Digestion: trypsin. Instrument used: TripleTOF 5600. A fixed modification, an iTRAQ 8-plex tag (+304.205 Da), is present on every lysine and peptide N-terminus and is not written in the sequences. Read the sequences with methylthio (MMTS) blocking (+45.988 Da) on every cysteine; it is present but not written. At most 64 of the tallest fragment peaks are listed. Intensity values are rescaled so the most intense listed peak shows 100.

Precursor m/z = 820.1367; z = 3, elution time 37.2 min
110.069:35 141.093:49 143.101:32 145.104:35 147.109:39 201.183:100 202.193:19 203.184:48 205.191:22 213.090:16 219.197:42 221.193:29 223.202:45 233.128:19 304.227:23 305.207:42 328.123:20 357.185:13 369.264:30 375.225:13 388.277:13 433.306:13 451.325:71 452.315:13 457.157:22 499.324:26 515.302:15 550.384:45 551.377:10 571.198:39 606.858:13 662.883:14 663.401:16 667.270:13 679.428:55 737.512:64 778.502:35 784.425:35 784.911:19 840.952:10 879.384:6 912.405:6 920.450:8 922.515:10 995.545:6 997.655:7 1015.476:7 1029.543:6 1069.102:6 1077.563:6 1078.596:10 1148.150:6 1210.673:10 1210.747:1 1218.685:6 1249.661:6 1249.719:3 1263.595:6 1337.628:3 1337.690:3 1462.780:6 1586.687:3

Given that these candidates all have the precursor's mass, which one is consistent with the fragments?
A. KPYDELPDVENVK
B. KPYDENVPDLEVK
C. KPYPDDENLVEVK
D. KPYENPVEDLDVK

Answer: C, KPYPDDENLVEVK. Ion types: b and y; matched: 5 for A, 6 for B, 11 for C and 8 for D.

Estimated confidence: almost certain, 99%
Peak labels: y1 (451.325); b1 (737.512); y3 (679.428); y2 (550.384); y4 (778.502); b8++ (784.425); b1++ (369.264); b3++ (499.324); b6++ (662.883); b9++ (840.952); b3 (997.655); b12-H2O++ (995.545); y8 (1249.719)